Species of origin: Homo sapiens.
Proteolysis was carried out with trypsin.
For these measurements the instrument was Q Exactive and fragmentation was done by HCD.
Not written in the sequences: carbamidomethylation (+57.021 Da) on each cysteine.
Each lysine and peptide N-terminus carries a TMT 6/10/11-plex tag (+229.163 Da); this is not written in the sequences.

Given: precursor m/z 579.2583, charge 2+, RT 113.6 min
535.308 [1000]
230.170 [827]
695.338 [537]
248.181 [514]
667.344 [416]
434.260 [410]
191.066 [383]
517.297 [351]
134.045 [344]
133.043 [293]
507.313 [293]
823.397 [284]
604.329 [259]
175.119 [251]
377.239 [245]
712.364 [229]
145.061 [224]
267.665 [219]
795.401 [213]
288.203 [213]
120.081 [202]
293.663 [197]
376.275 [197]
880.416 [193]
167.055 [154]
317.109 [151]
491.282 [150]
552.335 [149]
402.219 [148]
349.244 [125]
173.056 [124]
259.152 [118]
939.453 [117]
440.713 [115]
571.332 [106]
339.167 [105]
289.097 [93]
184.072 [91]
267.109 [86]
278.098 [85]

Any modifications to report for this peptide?
No, nothing to report.

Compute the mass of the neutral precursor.
Subtract 1.00728 from the m/z and multiply the result by 2: 1156.502 Da.

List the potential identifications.
FGTCQGSGD, firm, 99%

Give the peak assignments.
134.045 [y1], 191.066 [y2], 278.098 [y3], 377.239 [b1], 434.260 [b2], 535.308 [b3], 695.338 [b4], 823.397 [b5], 880.416 [b6], 173.056 [y2-H2O], 317.109 [y4-H2O], 517.297 [b3-H2O], 349.244 [a1], 507.313 [a3], 667.344 [a4], 795.401 [a5], 145.061 [int(GS)], 289.097 [int(CQ)], 120.081 [F immonium], 133.043 [C(cam) immonium], 230.170 [intact tag]

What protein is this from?
IgGFc-binding protein (FCGBP, Q9Y6R7), residues 861 to 869.

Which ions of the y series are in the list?
y1, y2 and y3.